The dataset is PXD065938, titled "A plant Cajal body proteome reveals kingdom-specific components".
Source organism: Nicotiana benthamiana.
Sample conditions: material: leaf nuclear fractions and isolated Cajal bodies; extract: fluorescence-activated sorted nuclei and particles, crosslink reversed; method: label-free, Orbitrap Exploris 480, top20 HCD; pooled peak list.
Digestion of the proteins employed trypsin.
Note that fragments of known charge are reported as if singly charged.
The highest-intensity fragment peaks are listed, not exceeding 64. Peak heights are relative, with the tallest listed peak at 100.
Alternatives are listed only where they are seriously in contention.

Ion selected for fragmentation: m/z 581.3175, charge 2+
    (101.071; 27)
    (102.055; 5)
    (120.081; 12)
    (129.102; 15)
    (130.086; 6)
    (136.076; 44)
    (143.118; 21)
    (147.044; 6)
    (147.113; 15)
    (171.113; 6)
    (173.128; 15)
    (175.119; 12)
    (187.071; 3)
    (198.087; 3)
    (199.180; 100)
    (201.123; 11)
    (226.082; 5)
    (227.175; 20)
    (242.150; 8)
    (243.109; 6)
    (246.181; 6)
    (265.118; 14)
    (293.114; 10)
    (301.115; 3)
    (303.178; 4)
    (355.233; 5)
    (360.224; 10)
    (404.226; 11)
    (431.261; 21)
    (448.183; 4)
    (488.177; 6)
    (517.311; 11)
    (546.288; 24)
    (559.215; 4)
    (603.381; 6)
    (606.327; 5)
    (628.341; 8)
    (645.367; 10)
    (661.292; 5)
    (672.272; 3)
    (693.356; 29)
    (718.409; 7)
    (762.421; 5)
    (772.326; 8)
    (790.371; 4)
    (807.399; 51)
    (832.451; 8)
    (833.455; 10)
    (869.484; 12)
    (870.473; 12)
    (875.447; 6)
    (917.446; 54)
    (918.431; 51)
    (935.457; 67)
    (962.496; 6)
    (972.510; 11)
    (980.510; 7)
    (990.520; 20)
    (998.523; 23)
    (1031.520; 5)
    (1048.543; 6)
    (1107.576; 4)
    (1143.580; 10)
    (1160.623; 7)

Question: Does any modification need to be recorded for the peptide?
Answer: No, none.

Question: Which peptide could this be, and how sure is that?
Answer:
1. LIQNFDANVK, very strong, 99%

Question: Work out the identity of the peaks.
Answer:
a2	199.180
y8	935.457
y8-H2O	917.446
y7	807.399
y8-NH3	918.431
y6	693.356
Imm-Q	101.071
y5	546.288
y4	431.261
b2	227.175
y1	147.113
y1-H2O	129.102
Imm-F	120.081
y3	360.224
int(IQ)	242.150
int(QN)	243.109
y9	1048.543
y2	246.181
y1-NH3	130.086
b3	355.233
y9-NH3	1031.520
int(NFDA)	448.183
y7-NH3	790.371
int(DA)	187.071
int(DAN)	301.115

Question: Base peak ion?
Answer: The identity of the m/z 199.180 peak is a2: the first 2 residues (LI), charge 1+, minus CO.

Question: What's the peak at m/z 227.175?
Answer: m/z 227.175 is b2: the first 2 residues (LI), charge 1+.

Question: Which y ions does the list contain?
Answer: y1, y2, y3, y4, y5, y6, y7, y8 and y9.

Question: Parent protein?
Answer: Nuclear pore complex protein Nup155a (NbNup155a, W6JLG5), residues 818 to 827 (other genes whose proteins hold it: 1).